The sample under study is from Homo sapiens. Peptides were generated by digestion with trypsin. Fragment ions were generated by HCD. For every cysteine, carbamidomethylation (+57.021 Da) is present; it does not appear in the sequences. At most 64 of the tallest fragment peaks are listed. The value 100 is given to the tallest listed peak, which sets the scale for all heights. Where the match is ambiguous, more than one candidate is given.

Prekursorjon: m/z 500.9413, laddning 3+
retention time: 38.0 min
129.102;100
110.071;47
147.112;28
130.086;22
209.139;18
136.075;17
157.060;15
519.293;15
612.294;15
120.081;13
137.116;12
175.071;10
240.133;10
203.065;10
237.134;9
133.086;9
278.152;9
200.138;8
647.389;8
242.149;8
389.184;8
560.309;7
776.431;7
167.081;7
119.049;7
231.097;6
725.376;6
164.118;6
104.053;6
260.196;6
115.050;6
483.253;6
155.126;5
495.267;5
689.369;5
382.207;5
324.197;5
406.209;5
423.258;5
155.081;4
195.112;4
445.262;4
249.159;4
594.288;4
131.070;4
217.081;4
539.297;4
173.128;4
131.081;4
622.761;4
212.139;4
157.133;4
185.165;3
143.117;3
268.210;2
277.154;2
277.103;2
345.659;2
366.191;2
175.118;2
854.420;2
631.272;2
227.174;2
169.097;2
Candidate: [Gln->pyro-Glu]-QAAKTEIEKLQMK, probability 0.99
Modified residues: cyclisation to pyroglutamate on the N-terminus
Chemical formula: C65H113N17O21S
Mass error: +0.2 ppm
Matched intensity: 48%
Bond coverage: 9 of 12
Source protein: Proteasome subunit alpha type-3 (PSMA3, P25788)
Residues: 171-183
Observed mass: 1499.802 Da
Order not fixed by the main ion series: Q1-K4
Explained peaks:
104.053  imm. M
129.102  y1-H2O
130.086  y1-NH3
147.112  y1
155.081  a2
278.152  y2
324.197  y5++
382.207  b4
389.184  y3-NH3
406.209  y3
445.262  y7++
483.253  b5
495.267  precursor-NH3+++
519.293  y4
539.297  b10-H2O++
560.309  y9++
594.288  b6-H2O
612.294  b6
647.389  y5
725.376  b7
776.431  y6
854.420  b8